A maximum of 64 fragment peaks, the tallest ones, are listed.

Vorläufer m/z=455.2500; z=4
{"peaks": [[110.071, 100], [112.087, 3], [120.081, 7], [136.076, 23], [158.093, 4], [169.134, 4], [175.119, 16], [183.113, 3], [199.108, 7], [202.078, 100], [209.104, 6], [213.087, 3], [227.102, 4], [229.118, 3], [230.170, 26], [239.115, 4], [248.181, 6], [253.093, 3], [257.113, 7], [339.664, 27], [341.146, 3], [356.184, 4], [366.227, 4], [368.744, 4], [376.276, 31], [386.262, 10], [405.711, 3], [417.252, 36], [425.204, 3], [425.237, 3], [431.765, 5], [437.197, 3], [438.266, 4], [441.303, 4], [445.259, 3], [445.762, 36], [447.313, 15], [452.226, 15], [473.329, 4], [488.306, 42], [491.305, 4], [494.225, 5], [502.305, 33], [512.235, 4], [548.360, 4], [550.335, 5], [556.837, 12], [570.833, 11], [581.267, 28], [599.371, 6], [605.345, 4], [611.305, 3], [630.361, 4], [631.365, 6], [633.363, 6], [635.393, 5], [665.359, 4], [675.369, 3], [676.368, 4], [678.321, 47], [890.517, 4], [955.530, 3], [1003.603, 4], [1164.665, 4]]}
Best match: [TMT6plex]-MK[TMT6plex]N[Deamidated]GIHPENYR (confidence 95%)
Formula: C74[13C]8H130N20[15N]2O22S
Calculated mass: 1816.9660 Da
Precursor error: +2.7 ppm
Intensity explained: 54%
Backbone bonds with an ion: 7 of 10
Order taken from the database: M1-N3, N9-Y10
Fragment assignments: 175.119 y1 +R, 452.226 y3 +NY, 581.267 y4 +E, 678.321 y5 +P, 339.664 y5^2, 417.252 b3^2 +[TMT6plex]-MK[TMT6plex]N[Deamidated], 890.517 b4 +G, 445.762 b4^2, 1003.603 b5 +I, 502.305 b5^2, 570.833 b6^2 +H, 158.093 y1-NH3, 675.369 b8-NH3^2, 199.108 int(PE-CO), 227.102 int(PE), 341.146 int(PEN), 110.071 imm(H), 112.087 imm(R-NH3), 136.076 imm(Y), 230.170 cleaved tag

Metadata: Source organism: Chryseobacterium sp. P567. Digestion enzyme: trypsin. The measurements used Orbitrap Exploris 480 as the mass spectrometer and HCD for fragmentation.